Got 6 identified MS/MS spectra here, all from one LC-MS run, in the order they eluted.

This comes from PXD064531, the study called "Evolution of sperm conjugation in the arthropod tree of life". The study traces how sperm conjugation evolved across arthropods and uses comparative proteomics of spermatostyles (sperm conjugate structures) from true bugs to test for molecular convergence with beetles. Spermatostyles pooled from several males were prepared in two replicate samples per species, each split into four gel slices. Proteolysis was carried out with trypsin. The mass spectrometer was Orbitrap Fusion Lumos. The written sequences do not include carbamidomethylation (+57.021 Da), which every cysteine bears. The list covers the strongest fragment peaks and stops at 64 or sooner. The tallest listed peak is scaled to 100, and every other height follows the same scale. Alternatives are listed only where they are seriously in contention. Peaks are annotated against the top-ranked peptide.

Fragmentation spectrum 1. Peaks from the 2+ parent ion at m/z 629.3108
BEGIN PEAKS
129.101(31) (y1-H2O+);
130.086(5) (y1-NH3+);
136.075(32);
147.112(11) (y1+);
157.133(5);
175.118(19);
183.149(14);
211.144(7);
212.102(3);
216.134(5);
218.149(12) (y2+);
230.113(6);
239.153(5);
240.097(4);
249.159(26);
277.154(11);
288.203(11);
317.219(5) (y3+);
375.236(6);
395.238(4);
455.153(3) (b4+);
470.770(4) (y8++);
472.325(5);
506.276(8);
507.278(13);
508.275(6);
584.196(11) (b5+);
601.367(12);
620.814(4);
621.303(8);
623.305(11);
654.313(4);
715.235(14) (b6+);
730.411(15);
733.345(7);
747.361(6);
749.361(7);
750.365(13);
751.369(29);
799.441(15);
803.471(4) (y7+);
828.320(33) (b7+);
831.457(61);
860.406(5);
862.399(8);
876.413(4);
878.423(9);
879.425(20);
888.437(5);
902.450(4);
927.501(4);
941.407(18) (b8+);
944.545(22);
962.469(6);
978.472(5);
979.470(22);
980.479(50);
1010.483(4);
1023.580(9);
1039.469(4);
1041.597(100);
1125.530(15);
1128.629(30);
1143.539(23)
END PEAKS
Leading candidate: SDDHEMLIVAK
Chance of being right: 0.90
PTMs: none
Residues the ladder does not order: S1-D3
Likely co-fragmented peptide: KSPLTEEVVVR, charge 2, m/z 628.86; its peaks: y1+ 175.118, b2+ 216.134, y4+ 472.325, y5+ 601.367, y6+ 730.411, y7+ 831.457, y8+ 944.545, y9+ 1041.597, y10+ 1128.629

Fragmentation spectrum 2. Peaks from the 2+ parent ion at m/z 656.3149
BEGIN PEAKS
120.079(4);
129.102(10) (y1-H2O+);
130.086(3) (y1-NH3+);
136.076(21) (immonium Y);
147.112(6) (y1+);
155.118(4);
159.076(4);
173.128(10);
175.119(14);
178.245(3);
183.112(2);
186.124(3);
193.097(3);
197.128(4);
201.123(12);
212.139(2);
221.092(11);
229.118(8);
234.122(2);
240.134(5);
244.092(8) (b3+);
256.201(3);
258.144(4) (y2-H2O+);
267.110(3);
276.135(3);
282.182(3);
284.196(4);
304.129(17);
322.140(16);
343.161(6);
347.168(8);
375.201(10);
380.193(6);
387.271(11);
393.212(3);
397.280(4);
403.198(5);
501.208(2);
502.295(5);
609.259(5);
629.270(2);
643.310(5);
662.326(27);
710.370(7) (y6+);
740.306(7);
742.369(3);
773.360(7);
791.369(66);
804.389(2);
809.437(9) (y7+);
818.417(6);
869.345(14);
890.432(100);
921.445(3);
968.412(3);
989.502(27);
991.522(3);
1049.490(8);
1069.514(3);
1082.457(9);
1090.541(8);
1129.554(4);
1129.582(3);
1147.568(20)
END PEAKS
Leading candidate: GADMQVGTYIEK
Chance of being right: 0.90
PTMs: none
Residues the ladder does not order: G1-D3, M4-Q5, G7-E11
Likely co-fragmented peptide: YGTVVECDIVR, charge 2, m/z 655.82; its peaks: y1+ 175.119, b2+ 221.092, b3+ 322.140, y3+ 387.271, y4+ 502.295, y5+ 662.326, y6+ 791.369, y8+ 989.502

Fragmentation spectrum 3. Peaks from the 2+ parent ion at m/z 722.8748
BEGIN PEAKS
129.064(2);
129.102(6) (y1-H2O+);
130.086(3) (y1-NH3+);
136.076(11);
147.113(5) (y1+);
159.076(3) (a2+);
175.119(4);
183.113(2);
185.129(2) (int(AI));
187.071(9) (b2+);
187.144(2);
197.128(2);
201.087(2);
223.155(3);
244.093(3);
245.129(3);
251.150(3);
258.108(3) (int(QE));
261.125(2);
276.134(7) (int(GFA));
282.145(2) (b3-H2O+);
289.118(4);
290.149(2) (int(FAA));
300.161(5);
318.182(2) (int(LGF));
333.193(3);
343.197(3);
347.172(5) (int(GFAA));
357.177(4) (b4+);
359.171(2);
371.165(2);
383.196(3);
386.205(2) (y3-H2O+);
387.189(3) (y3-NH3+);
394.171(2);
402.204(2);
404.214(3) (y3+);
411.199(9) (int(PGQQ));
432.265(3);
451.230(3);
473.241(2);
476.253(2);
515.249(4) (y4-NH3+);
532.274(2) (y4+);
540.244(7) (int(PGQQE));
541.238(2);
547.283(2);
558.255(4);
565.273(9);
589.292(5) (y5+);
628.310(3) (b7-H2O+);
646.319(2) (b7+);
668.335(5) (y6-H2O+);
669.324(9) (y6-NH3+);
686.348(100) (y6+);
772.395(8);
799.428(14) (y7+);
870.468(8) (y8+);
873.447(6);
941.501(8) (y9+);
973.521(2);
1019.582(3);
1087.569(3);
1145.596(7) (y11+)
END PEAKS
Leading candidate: GELGFAAIPGQQEK
Chance of being right: 0.99
PTMs: none
Residues the ladder does not order: G1-E2, Q12-E13

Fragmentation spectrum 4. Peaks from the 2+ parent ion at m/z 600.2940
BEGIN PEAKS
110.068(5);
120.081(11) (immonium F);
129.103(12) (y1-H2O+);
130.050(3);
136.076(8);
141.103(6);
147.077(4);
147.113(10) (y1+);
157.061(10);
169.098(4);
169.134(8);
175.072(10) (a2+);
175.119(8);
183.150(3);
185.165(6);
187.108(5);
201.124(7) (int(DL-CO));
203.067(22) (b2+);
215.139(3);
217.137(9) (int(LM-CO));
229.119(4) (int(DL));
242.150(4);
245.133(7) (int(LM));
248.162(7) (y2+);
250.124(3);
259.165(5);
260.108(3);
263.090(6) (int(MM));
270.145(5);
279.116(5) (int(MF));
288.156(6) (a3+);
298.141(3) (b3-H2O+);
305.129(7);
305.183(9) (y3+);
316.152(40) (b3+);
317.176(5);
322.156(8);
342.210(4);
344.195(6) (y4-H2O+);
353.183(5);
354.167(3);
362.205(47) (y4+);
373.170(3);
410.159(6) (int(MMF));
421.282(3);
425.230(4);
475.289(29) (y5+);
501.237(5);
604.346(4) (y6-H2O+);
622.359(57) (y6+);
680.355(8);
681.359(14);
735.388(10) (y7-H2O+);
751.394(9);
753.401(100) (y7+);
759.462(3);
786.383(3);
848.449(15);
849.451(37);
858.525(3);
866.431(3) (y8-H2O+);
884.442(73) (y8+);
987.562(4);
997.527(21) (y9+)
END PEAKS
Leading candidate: SDLMMFIGGTK
Chance of being right: 0.99
PTMs: none
Residues the ladder does not order: S1-D2

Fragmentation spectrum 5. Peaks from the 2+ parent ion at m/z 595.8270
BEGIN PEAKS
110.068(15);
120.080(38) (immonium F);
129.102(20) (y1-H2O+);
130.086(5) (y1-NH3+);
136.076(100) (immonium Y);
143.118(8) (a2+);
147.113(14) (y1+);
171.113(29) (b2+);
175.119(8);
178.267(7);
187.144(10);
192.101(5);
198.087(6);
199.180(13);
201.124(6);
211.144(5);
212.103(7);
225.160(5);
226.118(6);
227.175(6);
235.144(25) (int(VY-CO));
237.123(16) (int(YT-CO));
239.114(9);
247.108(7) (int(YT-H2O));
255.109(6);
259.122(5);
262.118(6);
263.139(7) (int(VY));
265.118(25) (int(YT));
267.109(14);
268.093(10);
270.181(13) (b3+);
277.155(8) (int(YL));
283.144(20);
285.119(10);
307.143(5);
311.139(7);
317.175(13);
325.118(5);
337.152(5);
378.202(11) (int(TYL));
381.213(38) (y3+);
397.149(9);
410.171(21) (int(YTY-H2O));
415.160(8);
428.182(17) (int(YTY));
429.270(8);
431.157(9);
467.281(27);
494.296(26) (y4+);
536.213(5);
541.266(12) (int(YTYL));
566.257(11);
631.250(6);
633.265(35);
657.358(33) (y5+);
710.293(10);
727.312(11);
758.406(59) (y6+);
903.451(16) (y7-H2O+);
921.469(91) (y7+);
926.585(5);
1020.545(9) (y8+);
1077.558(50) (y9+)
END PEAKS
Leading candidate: LGVYTYLFSK
Chance of being right: 0.99
PTMs: none
Residues the ladder does not order: F8-S9

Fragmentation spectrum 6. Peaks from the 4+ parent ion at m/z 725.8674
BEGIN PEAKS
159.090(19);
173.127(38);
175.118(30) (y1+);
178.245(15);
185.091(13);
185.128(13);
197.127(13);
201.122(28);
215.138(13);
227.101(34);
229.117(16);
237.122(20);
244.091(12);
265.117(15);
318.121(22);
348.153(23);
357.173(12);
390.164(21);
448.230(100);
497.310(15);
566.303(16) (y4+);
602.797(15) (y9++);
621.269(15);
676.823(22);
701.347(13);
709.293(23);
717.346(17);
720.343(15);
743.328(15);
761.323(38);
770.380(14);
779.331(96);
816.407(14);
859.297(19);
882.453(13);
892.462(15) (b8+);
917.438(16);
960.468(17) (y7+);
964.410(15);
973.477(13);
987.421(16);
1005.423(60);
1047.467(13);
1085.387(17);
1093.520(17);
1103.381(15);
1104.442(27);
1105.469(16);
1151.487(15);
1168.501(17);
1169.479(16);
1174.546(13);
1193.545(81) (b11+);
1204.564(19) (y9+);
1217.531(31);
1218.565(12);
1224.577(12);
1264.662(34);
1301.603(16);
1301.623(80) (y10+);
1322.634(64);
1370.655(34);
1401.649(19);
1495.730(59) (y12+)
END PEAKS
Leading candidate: RPSFSFGLADDLVPPPPFEQHPFFR
Chance of being right: 0.90
PTMs: none
Residues the ladder does not order: R1-L8, A9-D11, L12-V13, P17-F18, E19-H21, P22-F24